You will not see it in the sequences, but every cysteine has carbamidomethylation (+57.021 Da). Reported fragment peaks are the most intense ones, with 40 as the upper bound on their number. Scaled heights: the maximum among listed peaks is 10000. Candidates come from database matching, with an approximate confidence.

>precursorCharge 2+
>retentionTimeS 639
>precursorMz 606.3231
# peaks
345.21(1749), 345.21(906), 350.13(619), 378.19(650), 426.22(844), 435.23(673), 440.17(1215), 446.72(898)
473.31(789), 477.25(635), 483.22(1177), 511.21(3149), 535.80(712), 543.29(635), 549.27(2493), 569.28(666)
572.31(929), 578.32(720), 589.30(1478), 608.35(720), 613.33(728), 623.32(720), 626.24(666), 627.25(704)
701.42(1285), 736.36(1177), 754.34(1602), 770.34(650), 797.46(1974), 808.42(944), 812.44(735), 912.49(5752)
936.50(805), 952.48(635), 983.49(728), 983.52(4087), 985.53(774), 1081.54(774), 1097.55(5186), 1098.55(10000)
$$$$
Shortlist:
1. IDADNLD(-h2o)KPTK, 45%
2. IDAD(-h2o)NLDKPTK, 20%
Positional isomers that this scan does not fully resolve.
Measured neutral mass: 1210.632 Da
Fragment ions, taking the likeliest candidate:
345.21 y3
473.31 y4
797.46 y7
912.49 y8
983.52 y9
1098.55 y10

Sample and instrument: Digestion of the proteins employed trypsin. MS/MS acquired on timsTOF Pro.